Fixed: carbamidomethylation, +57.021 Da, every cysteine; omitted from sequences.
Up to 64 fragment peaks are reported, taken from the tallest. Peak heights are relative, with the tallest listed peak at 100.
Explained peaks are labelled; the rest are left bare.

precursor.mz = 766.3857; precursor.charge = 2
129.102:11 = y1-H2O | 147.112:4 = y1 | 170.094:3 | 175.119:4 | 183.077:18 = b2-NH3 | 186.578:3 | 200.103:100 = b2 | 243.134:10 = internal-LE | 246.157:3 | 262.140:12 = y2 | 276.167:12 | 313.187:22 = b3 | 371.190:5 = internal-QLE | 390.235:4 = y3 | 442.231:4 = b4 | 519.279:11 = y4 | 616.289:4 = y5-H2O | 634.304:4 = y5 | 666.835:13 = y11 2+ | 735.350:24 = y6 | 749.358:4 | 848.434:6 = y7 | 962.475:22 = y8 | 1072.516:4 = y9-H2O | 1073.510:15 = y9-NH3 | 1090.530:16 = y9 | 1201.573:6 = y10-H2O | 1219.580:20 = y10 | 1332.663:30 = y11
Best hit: AQLEQNITDEKDK (0.99)
Formula: C63H106N18O26; Error: +2.8 ppm; Matched intensity: 92%; Cleavages seen: 11 of 12; Observed mass: 1530.757 Da; Stretches of unproven order: A1-Q2

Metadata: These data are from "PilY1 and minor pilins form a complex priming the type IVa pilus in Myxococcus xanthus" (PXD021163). Organism: Myxococcus xanthus DK 1622. The study asks how PilY1 and four minor pilins contribute to type IVa pilus extension in Myxococcus xanthus. Label-free proteomics was used on whole-cell extracts of cells grown on CTT agar and on pull-downs of tagged PilY1.3 or PilW3 against tagged GFP controls, to find interaction partners within the pilus machine. The sample: strain: DK1622 derivative. Proteolysis was carried out with trypsin. The experiment used Q Exactive as its mass spectrometer.